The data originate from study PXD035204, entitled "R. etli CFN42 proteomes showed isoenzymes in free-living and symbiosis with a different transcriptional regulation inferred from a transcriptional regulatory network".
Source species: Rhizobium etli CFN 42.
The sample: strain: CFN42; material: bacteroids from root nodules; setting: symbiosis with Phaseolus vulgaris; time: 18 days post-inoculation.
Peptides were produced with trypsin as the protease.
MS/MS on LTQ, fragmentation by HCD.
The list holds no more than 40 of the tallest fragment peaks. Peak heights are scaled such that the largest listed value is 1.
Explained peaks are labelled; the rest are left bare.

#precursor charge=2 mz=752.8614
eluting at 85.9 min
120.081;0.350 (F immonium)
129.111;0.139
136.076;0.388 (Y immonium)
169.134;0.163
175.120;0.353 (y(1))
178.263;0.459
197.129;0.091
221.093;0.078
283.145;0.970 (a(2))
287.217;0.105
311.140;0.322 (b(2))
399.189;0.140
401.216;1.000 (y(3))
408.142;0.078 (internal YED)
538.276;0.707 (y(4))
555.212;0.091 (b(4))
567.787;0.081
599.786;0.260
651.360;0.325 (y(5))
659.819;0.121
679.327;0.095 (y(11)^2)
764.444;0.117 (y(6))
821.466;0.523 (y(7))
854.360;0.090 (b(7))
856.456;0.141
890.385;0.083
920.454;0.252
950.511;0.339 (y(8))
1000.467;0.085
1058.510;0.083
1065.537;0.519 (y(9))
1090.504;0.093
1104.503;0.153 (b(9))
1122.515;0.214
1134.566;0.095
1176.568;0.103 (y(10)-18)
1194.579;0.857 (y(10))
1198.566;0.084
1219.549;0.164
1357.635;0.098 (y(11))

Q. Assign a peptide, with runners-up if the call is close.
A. FYEDEGLIHPER (99%)

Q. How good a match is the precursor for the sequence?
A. The computed m/z is 752.8570; the error is therefore +5.9 ppm.